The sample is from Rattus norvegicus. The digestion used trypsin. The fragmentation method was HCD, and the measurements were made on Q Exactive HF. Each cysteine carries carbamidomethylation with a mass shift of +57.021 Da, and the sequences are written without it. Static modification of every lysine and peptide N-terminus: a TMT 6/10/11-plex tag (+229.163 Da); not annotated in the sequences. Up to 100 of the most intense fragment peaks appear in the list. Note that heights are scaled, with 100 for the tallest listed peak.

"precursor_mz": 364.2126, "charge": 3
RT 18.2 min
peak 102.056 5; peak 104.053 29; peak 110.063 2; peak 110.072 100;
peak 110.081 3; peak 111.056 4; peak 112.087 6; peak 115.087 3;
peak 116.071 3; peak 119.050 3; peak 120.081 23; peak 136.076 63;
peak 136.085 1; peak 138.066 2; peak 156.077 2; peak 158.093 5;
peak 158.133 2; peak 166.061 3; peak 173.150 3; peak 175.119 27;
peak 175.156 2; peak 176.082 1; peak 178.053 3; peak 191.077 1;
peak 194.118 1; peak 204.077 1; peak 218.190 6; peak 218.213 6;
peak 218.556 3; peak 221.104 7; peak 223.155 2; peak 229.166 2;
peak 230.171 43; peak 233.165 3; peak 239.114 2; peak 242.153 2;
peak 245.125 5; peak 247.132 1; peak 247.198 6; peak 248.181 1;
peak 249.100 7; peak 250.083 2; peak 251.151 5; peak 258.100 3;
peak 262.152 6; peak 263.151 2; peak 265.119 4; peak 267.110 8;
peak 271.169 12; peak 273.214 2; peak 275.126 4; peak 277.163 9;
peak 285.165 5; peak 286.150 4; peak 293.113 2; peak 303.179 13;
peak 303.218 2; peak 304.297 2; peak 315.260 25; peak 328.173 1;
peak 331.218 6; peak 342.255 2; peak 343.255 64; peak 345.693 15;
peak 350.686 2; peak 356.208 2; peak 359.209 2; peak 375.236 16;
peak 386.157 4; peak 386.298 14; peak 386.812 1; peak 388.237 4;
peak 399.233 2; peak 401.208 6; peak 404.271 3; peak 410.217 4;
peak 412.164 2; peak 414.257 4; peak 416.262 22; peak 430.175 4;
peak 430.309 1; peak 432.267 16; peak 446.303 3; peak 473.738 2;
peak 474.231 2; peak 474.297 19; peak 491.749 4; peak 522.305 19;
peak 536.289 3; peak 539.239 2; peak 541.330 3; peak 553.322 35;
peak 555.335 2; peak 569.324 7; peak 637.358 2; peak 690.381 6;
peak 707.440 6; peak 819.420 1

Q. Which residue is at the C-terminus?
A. Arginine, i.e. R.

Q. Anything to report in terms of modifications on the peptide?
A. Nope.

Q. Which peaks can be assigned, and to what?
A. immonium H (110.072), tag ion (230.171), y1 (175.119), immonium F (120.081), y4 (522.305), y3 (375.236), b2 (432.267), b3 (569.324), y2 (262.152), b1 (331.218), immonium R-NH3 (112.087), y2-NH3 (245.125), b3++ (285.165), y1-NH3 (158.093), b2-H2O (414.257), a3 (541.330), a2 (404.271)

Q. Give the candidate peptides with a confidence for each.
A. TTHFLSR
Conf.: firm
Apparently also in the isolation window: LMYEHHLQR, 4+, precursor 364.70. Ions: y2 (303.179), y3 (416.262), b2 (474.297), y4 (553.322), b3 (637.358), y5 (690.381), y6 (819.420)